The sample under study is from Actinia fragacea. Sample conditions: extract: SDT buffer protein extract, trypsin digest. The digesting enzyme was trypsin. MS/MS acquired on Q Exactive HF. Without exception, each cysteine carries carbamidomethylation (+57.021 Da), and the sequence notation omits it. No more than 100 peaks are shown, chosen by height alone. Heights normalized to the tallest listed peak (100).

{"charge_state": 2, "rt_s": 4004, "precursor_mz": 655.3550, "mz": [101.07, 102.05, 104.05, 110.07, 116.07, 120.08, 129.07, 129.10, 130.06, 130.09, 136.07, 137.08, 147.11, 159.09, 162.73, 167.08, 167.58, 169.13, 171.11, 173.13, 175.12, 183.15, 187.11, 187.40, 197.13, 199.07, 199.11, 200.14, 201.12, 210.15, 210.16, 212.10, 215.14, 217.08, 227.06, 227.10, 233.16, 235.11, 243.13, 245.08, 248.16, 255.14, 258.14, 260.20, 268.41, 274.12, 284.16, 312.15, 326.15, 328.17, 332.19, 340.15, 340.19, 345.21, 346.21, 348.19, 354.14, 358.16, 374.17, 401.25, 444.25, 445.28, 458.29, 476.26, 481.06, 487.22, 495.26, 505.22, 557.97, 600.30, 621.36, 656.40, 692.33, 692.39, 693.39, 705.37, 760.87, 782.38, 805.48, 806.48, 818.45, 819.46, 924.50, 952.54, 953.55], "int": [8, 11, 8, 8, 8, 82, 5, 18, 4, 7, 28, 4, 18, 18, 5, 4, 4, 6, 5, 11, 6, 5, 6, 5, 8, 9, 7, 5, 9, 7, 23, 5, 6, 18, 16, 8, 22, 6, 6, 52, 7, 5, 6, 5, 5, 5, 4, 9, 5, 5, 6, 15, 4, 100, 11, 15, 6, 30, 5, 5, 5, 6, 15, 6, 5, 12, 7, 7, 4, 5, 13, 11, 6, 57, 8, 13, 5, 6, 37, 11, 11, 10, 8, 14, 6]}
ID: EDLFIAYLPTK, probability 99%
Formula: C63H96N12O18
Calculated mass: 1308.6966 Da
Precursor mass error: -0.8 ppm
Intensity explained: 63%
From protein: phosphoethanolamine N-methyltransferase (LOC116291760, A0A6P8HIY7)
Position in protein: 186-196
Observed mass: 1308.695 Da
Residues the ladder does not order: E1-D2
Fragment annotation:
  102.05 a1
  120.08 immonium F
  129.10 y1-H2O
  130.09 y1-NH3
  136.07 immonium Y
  137.08 immonium Y isotope
  147.11 y1
  171.11 int(PT-CO)
  199.11 int(PT)
  217.08 a2
  227.06 b2-H2O
  235.11 int(AY)
  245.08 b2
  248.16 y2
  332.19 int(FIA)
  340.15 b3-H2O
  345.21 y3
  346.21 y3 isotope
  348.19 int(IAY)
  358.16 b3
  445.28 int(LFIA)
  458.29 y4
  487.22 b4-H2O
  495.26 int(FIAY)
  505.22 b4
  600.30 b5-H2O
  621.36 y5
  692.39 y6
  693.39 y6 isotope
  805.48 y7
  806.48 y7 isotope
  952.54 y8
  953.55 y8 isotope